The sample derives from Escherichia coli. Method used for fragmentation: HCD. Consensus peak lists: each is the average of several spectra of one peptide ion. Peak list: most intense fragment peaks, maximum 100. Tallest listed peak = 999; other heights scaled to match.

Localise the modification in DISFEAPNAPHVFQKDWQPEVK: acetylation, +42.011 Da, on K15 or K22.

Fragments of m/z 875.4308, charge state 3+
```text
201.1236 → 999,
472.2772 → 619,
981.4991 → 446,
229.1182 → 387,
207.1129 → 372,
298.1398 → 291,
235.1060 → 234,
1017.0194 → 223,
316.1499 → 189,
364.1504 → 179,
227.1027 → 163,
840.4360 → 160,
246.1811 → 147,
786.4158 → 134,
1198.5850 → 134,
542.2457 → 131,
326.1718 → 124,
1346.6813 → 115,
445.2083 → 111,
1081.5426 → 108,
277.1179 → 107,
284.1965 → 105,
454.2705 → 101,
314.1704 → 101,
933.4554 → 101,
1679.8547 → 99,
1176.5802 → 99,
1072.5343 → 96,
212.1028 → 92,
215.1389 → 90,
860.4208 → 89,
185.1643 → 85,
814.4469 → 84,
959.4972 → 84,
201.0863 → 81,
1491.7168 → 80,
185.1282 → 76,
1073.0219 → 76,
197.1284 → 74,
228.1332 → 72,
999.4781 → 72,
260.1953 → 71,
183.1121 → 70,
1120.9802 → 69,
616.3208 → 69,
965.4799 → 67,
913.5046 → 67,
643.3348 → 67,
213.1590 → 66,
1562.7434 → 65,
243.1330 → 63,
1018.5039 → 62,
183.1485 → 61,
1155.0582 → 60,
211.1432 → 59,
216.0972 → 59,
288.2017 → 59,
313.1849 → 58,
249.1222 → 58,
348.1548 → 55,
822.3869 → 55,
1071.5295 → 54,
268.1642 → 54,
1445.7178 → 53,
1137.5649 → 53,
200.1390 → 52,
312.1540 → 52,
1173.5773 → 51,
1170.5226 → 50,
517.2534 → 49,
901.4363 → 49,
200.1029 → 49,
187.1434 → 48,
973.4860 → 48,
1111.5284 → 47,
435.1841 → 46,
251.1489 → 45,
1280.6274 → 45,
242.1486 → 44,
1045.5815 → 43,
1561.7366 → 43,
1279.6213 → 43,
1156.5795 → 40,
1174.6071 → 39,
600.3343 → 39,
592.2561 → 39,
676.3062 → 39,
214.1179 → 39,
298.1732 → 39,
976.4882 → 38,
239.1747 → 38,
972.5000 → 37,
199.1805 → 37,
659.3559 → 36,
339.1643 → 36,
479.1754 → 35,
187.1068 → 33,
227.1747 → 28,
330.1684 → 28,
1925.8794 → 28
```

Looking at y2 at 246.1811, y4 at 472.2772 and y6 at 786.4158, the match is with K15, not with K22. site: K15 | peptide: DISFEAPNAPHVFQK[Acetyl]DWQPEVK.

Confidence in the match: 0.99
Matched peaks: internal EA = 201.0863, a2 = 201.1236, internal SF-CO = 207.1129, internal PN = 212.1028, internal PE = 227.1027, y4-NH3++ = 228.1332, b2 = 229.1182, internal SF = 235.1060, y2 = 246.1811, internal FE-CO = 249.1222, internal FE = 277.1179, b3-H2O = 298.1398, b3 = 316.1499, internal PEV = 326.1718, internal FEA = 348.1548, internal SFE = 364.1504, internal SFEA = 435.1841, b4-H2O = 445.2083, y4-H2O = 454.2705, y4 = 472.2772, internal PNAPH = 517.2534, b5 = 592.2561, y5 = 600.3343, internal PNAPHV = 616.3208, y6 = 786.4158, y13++ = 840.4360, y7 = 901.4363, y16-H2O++ = 972.5000, y16++ = 981.4991, y17++ = 1017.0194, y8 = 1071.5295, y18-H2O++ = 1072.5343, y18-NH3++ = 1073.0219, y18++ = 1081.5426, y19++ = 1155.0582, y20++ = 1198.5850, y10 = 1346.6813, y11 = 1445.7178, y13 = 1679.8547